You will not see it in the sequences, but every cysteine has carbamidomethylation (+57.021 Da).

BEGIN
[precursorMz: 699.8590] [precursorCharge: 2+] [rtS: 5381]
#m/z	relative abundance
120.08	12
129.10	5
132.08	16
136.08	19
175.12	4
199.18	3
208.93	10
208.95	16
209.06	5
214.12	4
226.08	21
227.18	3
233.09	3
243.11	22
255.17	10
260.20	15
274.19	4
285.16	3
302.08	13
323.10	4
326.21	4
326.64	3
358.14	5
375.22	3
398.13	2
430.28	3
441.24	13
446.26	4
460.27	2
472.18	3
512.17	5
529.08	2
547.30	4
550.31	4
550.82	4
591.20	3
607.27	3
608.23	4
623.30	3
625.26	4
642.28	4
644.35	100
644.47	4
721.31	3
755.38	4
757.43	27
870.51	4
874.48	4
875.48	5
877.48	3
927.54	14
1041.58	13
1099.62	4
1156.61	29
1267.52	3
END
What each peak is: y1 at 175.12; y2 at 274.19; y3 at 460.27; y4 at 547.30; y5 at 644.35; y6 at 757.43; y7 at 870.51; y8 at 927.54; y9 at 1041.58; y10 at 1156.61; b2 at 243.11; b3 at 358.14; b4 at 472.18; b6 at 642.28; b2-NH3 at 226.08; b5-NH3 at 512.17; b6-NH3 at 625.26; internal-LI-CO at 199.18; internal-LI at 227.18; internal-NGL at 285.16
Putative peptide: NQDNGLIPSWVR, probability 99%
Formula: C61H95N19O19
Calculated monoisotopic mass: 1397.7052 Da
Mass error: -1.2 ppm
Matched intensity: 56%
Bond coverage: 10 of 11
Species: Liquorilactobacillus hordei

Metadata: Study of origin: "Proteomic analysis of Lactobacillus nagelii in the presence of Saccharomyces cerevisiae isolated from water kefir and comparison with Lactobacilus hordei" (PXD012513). Recorded for this sample: organism: Liquorilactobacillus hordei; strain: TMW 1.1822; material: whole culture cells; treatment: none (single culture); time: 10 hour; medium: water kefir medium. The protein sample was treated with trypsin for digestion. MS2 spectra: HCD, acquired on Q Exactive HF.